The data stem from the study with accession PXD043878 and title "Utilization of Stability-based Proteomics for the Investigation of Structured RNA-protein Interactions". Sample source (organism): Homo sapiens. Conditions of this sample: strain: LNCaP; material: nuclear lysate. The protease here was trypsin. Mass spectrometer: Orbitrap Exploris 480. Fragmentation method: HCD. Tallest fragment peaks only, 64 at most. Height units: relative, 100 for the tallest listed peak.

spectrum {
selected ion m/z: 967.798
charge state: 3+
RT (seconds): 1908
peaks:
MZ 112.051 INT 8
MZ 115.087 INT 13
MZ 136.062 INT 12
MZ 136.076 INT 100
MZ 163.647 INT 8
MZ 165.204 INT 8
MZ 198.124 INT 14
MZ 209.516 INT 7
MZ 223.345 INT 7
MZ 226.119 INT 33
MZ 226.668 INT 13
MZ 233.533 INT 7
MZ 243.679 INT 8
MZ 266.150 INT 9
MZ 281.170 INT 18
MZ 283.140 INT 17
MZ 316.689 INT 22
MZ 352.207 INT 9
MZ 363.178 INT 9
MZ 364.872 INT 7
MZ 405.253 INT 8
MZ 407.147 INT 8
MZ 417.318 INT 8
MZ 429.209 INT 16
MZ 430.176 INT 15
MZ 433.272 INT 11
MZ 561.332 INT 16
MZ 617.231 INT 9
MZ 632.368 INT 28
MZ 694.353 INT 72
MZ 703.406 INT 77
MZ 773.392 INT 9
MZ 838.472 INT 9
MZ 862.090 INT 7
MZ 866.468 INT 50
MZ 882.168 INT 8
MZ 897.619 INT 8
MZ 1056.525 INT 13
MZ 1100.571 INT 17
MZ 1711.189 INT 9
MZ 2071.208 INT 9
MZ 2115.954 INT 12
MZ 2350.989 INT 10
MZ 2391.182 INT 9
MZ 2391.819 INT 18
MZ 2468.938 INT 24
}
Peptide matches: {"(tmtpro)-QQAAYYAQTSPQGM(ox)PQHPPAPQGQ": "90%"}
Modified residues: a TMTpro tag on the N-terminus and oxidation on M14
Calculated mass: 2900.3836 Da
Share of listed intensity explained: 63%
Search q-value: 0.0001
Source protein: Far upstream element-binding protein 1 (FUBP1, Q96AE4)
Position in protein: 621-644
Measured neutral mass: 2900.372 Da
Assignments: 136.076 (imm Y); 198.124 (int PQ-CO); 226.119 (int PQ); 266.150 (int PPA); 283.140 (int PQG); 363.178 (int PQH); 429.209 (y4); 430.176 (int PQGM(ox)); 433.272 (b1); 561.332 (b2); 632.368 (b3); 694.353 (y7); 703.406 (b4); 838.472 (a5); 866.468 (b5); 1056.525 (y10); 1100.571 (b7)